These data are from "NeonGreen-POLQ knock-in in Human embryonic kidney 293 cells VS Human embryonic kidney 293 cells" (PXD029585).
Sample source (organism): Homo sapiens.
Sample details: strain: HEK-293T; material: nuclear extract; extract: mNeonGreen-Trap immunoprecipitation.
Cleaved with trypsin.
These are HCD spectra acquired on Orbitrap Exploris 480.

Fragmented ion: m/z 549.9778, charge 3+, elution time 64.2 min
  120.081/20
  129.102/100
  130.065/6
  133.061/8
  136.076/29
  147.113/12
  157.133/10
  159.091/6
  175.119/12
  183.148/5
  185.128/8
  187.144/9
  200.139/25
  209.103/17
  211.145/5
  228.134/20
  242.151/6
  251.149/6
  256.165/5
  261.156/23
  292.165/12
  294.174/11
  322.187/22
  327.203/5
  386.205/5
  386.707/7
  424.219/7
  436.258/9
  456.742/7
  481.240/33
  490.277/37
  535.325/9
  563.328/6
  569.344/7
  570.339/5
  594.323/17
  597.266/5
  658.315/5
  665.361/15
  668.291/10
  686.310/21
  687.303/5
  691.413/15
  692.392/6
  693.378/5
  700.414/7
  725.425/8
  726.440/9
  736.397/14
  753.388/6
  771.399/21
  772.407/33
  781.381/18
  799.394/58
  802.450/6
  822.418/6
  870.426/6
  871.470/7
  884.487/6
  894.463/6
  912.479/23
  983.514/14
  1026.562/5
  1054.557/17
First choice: AHIPAPLEQGVVAAFK
Confidence: 0.99
Formula: C77H122N20O20 | Theoretical neutral mass: 1646.9144 Da | Matched intensity: 29% | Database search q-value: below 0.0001 | Protein: Tigger transposable element-derived protein 5 (TIGD5, Q53EQ6) | Stretches of unproven order: A1-H2, P4-A5, P6-L7, E8-Q9, G10-V11, A13-F15
Ions assigned:
  120.081/20 F immonium
  129.102/100 y1-H2O
  130.065/6 ?
  133.061/8 ?
  136.076/29 ?
  147.113/12 y1
  157.133/10 ?
  159.091/6 ?
  175.119/12 ?
  183.148/5 ?
  185.128/8 ?
  187.144/9 ?
  200.139/25 ?
  209.103/17 b2
  211.145/5 ?
  228.134/20 ?
  242.151/6 ?
  251.149/6 ?
  256.165/5 ?
  261.156/23 ?
  292.165/12 ?
  294.174/11 ?
  322.187/22 b3
  327.203/5 ?
  386.205/5 ?
  386.707/7 ?
  424.219/7 ?
  436.258/9 y4
  456.742/7 ?
  481.240/33 ?
  490.277/37 b5
  535.325/9 y5
  563.328/6 ?
  569.344/7 ?
  570.339/5 ?
  594.323/17 ?
  597.266/5 ?
  658.315/5 ?
  665.361/15 ?
  668.291/10 ?
  686.310/21 ?
  687.303/5 ?
  691.413/15 y7
  692.392/6 ?
  693.378/5 ?
  700.414/7 b7
  725.425/8 ?
  726.440/9 ?
  736.397/14 ?
  753.388/6 ?
  771.399/21 ?
  772.407/33 ?
  781.381/18 ?
  799.394/58 ?
  802.450/6 y8-NH3
  822.418/6 ?
  870.426/6 ?
  871.470/7 ?
  884.487/6 ?
  894.463/6 ?
  912.479/23 ?
  983.514/14 ?
  1026.562/5 ?
  1054.557/17 ?